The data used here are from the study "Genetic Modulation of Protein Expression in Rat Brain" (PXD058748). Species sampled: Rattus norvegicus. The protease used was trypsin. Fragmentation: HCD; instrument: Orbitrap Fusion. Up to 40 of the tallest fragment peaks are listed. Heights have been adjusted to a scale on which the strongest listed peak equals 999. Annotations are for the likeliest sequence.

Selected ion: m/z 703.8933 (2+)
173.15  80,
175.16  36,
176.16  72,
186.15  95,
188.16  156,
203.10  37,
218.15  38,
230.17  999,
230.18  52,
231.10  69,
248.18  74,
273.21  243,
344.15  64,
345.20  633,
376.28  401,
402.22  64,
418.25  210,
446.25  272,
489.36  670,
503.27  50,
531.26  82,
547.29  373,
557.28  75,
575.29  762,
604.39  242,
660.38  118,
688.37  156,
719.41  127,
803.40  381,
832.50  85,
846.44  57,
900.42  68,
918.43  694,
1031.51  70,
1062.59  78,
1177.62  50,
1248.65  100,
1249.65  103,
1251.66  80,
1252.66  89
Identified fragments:
- int TE-CO, 203.10
- intact tag, 230.17
- int TE, 231.10
- int IDD, 344.15
- b1+, 345.20
- y1+, 376.28
- a2+, 418.25
- b2+, 446.25
- y2+, 489.36
- a3+, 547.29
- b3-H2O+, 557.28
- b3+, 575.29
- y3+, 604.39
- a4+, 660.38
- b4+, 688.37
- y4+, 719.41
- b5+, 803.40
- y5+, 832.50
- b6-H2O+, 900.42
- b6+, 918.43
- b7+, 1031.51
- y7+, 1062.59
Top hit: [+229.1629]-DTEIDDLK[+229.1629]
P(correct): 99%
Other candidates: n/a
Calculated mass: 1405.7706 Da | Error: +1.0 ppm | Backbone bonds with an ion: 7 of 7 | Source protein: Syntaphilin (Snph, B5DF41) | Organism: Rattus norvegicus | Stretches of unproven order: none